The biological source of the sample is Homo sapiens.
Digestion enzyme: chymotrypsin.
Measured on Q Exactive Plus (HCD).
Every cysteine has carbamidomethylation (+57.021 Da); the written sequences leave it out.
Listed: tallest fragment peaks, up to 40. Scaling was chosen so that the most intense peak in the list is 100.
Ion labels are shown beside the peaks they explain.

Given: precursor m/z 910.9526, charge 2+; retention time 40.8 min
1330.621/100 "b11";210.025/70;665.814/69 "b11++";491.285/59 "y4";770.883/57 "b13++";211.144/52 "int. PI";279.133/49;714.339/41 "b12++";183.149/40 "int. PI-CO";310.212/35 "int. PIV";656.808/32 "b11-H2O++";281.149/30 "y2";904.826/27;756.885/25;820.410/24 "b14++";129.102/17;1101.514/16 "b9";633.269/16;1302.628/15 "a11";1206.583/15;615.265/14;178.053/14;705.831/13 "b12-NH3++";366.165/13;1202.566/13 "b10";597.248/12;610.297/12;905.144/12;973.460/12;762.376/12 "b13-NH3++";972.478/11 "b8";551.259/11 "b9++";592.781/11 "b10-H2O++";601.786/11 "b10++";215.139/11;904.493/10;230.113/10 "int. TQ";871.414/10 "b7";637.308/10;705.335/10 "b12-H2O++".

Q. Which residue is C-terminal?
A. Tyrosine [Y].

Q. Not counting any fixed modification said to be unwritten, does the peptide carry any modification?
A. Negative.

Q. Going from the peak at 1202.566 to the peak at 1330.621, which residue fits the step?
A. Between the peaks lies a gap of 128.055, matching glutamine (Q), for which the residue mass is 128.059.

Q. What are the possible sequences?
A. RKEEEQATETQPIVY, probability 99%